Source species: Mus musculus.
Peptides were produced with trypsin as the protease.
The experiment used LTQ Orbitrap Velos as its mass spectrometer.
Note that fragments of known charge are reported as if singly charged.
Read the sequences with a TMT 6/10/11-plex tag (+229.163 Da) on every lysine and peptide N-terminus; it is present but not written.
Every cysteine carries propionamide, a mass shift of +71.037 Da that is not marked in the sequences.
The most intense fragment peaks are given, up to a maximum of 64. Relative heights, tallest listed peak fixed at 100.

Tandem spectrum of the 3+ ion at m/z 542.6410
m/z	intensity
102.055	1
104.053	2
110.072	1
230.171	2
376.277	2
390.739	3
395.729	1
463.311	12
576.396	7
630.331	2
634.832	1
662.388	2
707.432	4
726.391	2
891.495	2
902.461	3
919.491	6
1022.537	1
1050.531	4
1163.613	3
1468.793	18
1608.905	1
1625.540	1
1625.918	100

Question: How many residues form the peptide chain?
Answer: Number of residues: 9.

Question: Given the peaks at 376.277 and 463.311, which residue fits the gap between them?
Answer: The gap equals 87.034 and corresponds to serine (S), which has a residue mass of 87.032.

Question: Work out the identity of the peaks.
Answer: 102.06 = imm E | 104.05 = imm M | 230.17 = intact tag | 376.28 = y1 | 395.73 = b4++ | 463.31 = y2 | 576.40 = y3 | 662.39 = b3 | 707.43 = y4 | 891.50 = a5 | 902.46 = b5-NH3 | 919.49 = b5 | 1022.54 = a6 | 1050.53 = b6 | 1163.61 = b7 | 1625.92 = prec

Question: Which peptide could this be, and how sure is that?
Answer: RFEQEMLSK (99%)

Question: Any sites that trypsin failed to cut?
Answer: Cleavage did not occur after R1; the total is 1.

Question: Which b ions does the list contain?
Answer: b3, b4, b5, b6 and b7.

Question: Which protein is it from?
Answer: STE20-like serine/threonine-protein kinase (Slk, O54988), residues 860 to 868.

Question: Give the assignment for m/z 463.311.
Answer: Peak at m/z 463.311, assigned y2: the last 2 residues (SK), charge 1+.